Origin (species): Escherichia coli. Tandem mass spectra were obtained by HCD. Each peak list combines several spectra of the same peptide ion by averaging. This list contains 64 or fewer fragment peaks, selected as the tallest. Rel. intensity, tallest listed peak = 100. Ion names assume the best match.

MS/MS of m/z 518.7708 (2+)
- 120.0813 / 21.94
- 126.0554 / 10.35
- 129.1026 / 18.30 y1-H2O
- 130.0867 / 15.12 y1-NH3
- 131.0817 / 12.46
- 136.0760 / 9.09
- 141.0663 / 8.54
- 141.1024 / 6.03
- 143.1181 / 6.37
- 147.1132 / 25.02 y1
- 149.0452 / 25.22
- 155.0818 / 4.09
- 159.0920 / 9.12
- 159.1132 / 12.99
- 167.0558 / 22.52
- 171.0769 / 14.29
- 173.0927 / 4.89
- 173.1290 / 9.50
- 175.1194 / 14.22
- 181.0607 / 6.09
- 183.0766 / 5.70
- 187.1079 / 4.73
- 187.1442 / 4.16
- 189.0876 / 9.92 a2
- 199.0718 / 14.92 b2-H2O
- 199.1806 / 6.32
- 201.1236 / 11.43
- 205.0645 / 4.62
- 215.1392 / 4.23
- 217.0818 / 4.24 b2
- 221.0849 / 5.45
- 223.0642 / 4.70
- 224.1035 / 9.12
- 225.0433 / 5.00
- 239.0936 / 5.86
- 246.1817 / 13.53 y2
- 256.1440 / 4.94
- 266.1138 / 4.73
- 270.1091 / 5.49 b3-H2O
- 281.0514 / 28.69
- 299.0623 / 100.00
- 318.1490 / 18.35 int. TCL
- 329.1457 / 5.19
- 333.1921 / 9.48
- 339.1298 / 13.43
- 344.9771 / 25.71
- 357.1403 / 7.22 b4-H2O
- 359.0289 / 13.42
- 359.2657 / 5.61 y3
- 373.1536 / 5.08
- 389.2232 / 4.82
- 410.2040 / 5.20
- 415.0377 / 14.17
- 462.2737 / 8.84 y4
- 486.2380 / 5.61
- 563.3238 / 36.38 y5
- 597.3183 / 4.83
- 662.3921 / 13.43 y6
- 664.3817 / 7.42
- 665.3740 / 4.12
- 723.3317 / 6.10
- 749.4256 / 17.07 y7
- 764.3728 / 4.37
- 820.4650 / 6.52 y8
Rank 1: ESASVTCLVK, 99%
Mods: none | Molecular formula: C43H77N11O16S | Intensity explained: 29% | Stretches of unproven order: E1-S2